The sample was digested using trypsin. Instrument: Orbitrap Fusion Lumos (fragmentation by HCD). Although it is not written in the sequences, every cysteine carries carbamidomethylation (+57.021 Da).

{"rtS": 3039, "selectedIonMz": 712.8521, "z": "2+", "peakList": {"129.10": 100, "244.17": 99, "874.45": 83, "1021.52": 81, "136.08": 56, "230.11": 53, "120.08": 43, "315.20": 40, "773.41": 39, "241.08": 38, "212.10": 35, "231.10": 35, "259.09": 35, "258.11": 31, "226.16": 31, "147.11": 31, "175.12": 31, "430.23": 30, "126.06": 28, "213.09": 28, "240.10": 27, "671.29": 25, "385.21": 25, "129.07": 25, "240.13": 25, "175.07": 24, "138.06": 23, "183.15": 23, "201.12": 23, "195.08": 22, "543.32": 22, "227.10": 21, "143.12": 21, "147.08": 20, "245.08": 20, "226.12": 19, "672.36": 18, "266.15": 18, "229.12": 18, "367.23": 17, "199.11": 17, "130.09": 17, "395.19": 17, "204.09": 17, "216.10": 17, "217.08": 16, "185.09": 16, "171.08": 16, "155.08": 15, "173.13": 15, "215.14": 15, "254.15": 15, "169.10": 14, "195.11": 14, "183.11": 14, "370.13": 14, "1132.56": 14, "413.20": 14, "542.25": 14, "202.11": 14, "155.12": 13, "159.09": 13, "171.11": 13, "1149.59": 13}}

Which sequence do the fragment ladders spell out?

In neutral form, the 2+ precursor at m/z 712.8521 has a mass of 1423.690 Da.

y series, C-terminal end first, starting from the mass of water plus a proton (19.018):
y1 147.11: +128.09 = K
y2 244.17: +97.06 = P
y3 315.20: +71.03 = A
y4 430.23: +115.03 = D
y5 543.32: +113.09 = L/I
y6 672.36: +129.04 = E
y7 773.41: +101.05 = T
y8 874.45: +101.04 = T
y9 1021.52: +147.07 = F
y10 1149.59: +128.07 = Q
Whole peptide (MH+) minus the last y ion: 275.11 = a gap consistent with M(+15.99) + Q

Putting the steps together: [275.11]QFTTELDAPK. This is not a full sequence. Leu and Ile weigh the same, so both are written L.

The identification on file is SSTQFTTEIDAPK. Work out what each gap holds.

SST weighs 275.112, for the gap of 275.11.
Its calculated mass is 1423.683 Da, and the precursor gives 1423.690.

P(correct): 99%
Fragment matches: imm(F) = 120.08, y1-H2O = 129.10, y1-NH3 = 130.09, a2 = 147.08, y1 = 147.11, b2 = 175.07, y2-H2O = 226.16, y2 = 244.17, b3-H2O = 258.11, y3 = 315.20, y4-NH3 = 413.20, y4 = 430.23, y5 = 543.32, y6 = 672.36, y7 = 773.41, y8 = 874.45, y9 = 1021.52, y10-NH3 = 1132.56, y10 = 1149.59